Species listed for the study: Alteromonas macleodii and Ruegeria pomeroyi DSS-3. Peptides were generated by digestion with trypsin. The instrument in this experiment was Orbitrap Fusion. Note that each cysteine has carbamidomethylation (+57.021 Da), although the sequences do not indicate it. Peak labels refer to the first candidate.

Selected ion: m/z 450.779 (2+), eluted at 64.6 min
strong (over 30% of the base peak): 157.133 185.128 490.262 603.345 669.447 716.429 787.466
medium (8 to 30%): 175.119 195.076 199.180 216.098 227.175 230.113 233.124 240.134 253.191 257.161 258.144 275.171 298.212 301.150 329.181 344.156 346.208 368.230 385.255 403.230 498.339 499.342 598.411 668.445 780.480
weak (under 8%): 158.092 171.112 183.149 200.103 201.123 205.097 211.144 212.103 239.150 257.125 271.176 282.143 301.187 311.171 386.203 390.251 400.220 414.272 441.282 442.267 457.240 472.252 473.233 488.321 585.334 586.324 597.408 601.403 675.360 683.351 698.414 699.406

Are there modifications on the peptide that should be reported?
The answer is no.

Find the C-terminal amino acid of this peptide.
That is lysine (K).

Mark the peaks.
a2 = 157.133, b2 = 185.128, int LL-CO = 199.180, int AQ = 200.103, int LS = 201.123, int SGA = 216.098, int LL = 227.175, int GAQ = 257.125, y2-H2O = 257.161, y2-NH3 = 258.144, y2 = 275.171, b3 = 298.212, y3-NH3 = 329.181, int SGAQ = 344.156, y3 = 346.208, y4-NH3 = 386.203, y4 = 403.230, prec-NH3²⁺ = 442.267, y5-H2O = 472.252, y5-NH3 = 473.233, y5 = 490.262, y6-H2O = 585.334, y6-NH3 = 586.324, y6 = 603.345, y7-H2O = 698.414, y7-NH3 = 699.406, y7 = 716.429, y8 = 787.466

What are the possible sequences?
LALLSGAQK - 99%
Probably co-isolated: TQAVLPLR [z=2] - y1 = 175.119, b2 = 230.113, b3 = 301.150, y3 = 385.255, b4 = 400.220, y4 = 498.339, y5 = 597.408, y6 = 668.445